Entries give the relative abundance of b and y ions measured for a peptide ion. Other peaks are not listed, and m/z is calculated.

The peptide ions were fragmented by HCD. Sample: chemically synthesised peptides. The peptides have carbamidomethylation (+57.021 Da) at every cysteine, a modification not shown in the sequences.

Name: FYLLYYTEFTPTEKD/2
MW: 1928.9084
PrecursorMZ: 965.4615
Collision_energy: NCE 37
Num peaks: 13
262.140 14 y2
311.139 100 b2
391.182 6 y3
424.223 29 b3
492.230 6 y4
537.307 3 b4
589.283 54 y5
690.330 11 y6
837.399 4 y7
966.441 3 y8
1067.489 6 y9
1230.552 5 y10
1393.616 3 y11

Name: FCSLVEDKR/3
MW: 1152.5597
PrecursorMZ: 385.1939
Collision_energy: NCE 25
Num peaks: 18
152.111 4 y2^2+
175.119 12 y1
209.624 13 y3^2+
274.145 1 y4^2+
303.214 54 y2
308.106 17 b2
323.680 25 y5^2+
380.222 13 y6^2+
395.138 9 b3
418.241 20 y3
423.738 84 y7^2+
503.753 100 y8^2+
508.222 6 b4
547.283 61 y4
607.291 2 b5
646.352 61 y5
759.436 18 y6
846.468 6 y7

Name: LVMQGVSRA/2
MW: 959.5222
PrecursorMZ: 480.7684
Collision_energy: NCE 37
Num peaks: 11
213.160 29 b2
246.156 2 y2
309.172 2 y6^2+
333.188 9 y3
432.257 6 y4
472.259 4 b4
489.278 68 y5
529.280 2 b5
617.337 52 y6
748.377 100 y7
847.445 13 y8

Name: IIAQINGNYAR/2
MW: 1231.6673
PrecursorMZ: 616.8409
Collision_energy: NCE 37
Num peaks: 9
175.119 100 y1
227.175 30 b2
298.213 5 b3
580.284 16 y5
694.327 48 y6
807.411 37 y7
935.469 23 y8
1006.506 81 y9
1119.591 5 y10

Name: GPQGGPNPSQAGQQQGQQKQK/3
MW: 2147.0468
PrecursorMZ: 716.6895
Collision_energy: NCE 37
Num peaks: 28
147.113 14 y1
155.081 63 b2
275.171 33 y2
283.140 34 b3
340.162 26 b4
397.183 15 b5
403.266 40 y3
531.325 20 y4
579.305 10 y10^2+
608.279 36 b7
614.823 10 y11^2+
659.383 7 y5
716.405 61 y6
722.369 18 y13^2+
770.895 100 y14^2+
792.363 9 b9
827.916 8 y15^2+
844.464 19 y7
876.443 32 y16^2+
904.954 18 y17^2+
920.422 15 b10
933.464 36 y18^2+
972.522 20 y8
991.459 9 b11
1157.602 48 y10
1228.639 36 y11
1443.730 11 y13
1540.783 21 y14